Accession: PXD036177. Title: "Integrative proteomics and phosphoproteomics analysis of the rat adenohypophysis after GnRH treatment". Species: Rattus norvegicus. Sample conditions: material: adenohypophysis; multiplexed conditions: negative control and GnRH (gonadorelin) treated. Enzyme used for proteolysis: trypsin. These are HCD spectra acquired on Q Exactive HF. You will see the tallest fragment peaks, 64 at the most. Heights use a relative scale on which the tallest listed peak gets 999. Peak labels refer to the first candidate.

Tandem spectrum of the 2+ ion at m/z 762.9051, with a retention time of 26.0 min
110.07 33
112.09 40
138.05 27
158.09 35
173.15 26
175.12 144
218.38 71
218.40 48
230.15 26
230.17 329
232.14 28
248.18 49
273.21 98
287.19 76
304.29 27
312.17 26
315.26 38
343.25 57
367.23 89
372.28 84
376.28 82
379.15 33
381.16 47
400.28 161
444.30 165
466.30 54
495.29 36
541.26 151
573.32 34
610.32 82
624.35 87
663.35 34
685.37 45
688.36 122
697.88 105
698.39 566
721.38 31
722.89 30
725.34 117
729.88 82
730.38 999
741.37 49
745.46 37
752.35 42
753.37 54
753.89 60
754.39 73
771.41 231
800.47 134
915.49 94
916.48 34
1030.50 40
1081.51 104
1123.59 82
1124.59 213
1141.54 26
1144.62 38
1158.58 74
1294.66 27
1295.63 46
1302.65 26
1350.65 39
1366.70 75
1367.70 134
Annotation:
110.07,immonium H
112.09,immonium R-NH3
158.09,y1-NH3
175.12,y1
230.17,cleaved tag
232.14,y2
367.23,b1
444.30,y4
495.29,b2
541.26,b7(2+)
610.32,b3
725.34,b4
753.89,precursor-H2O(2+)
754.39,precursor-NH3(2+)
800.47,y7
915.49,y8
1081.51,b7
1141.54,y10-NH3
1158.58,y10
Top hit: (+229.16)-HQDDLQDVIGR
Conf.: 99%
Could also be: none in contention
Mods: a TMT 6/10/11-plex tag on the N-terminus
Precursor mass error: +4.0 ppm
Share of listed intensity explained: 30%
Bonds covered: 7 of 10
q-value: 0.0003
Neutral mass: 1523.796 Da
Residues the ladder does not order: L5-D7, V8-I9